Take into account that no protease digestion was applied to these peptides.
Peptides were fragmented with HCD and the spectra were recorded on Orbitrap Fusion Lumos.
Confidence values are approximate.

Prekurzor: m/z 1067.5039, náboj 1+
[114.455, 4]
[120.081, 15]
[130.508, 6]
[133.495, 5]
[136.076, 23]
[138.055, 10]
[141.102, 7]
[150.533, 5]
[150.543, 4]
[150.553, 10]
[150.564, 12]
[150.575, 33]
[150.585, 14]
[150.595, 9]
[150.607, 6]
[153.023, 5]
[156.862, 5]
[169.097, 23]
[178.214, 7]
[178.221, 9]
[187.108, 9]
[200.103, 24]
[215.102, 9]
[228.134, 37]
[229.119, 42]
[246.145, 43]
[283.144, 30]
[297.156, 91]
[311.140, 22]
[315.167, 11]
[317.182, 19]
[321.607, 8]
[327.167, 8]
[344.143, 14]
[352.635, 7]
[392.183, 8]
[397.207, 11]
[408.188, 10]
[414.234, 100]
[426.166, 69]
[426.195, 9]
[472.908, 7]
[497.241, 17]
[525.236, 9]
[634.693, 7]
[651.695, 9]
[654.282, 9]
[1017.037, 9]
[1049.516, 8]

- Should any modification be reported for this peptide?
  No, none.

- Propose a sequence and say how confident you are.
  YFDVEPAQV, probability 99%

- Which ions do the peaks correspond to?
  246.145 is y2; 317.182 is y3; 414.234 is y4; 311.140 is b2; 426.166 is b3; 525.236 is b4; 654.282 is b5; 228.134 is y2-H2O; 397.207 is y4-NH3; 283.144 is a2; 497.241 is a4; 141.102 is int. PA-CO; 169.097 is int. PA; 187.108 is int. DV-CO; 200.103 is int. AQ; 215.102 is int. DV; 229.119 is int. VE; 297.156 is int. PAQ; 344.143 is int. DVE; 426.195 is int. EPAQ; 120.081 is imm(F); 136.076 is imm(Y)

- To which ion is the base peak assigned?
  m/z 414.234 is assigned as y4, that is, the last 4 residues (PAQV), charge 1+.